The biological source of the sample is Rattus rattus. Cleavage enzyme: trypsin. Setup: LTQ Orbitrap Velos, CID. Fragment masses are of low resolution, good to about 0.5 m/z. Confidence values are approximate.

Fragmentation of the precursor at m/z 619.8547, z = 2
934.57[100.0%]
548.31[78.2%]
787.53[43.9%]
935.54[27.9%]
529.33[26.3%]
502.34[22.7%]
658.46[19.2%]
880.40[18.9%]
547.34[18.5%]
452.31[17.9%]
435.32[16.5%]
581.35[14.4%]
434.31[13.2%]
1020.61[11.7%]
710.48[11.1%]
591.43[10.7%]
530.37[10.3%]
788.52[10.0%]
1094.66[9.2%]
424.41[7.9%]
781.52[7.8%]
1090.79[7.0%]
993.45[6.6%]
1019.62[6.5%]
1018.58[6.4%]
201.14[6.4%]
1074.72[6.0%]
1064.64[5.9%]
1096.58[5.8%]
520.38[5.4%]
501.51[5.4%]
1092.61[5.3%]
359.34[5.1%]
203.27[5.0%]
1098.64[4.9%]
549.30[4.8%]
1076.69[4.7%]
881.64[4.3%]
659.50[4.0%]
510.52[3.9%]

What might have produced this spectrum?
[iTRAQ8plex]-FEEAVIAR
P(correct): 0.99

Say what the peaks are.
787.53 -> y7, 529.33 -> y5, 658.46 -> y6, 880.40 -> b5, 452.31 -> b1, 581.35 -> b2, 710.48 -> b3, 530.37 -> y5 isotope, 788.52 -> y7 isotope, 424.41 -> a1, 781.52 -> b4, 993.45 -> b6, 1064.64 -> b7, 359.34 -> y3, 659.50 -> y6 isotope

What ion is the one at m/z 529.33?
Ion y5 is the peak at m/z 529.33: the last 5 residues (AVIAR), charge 1+.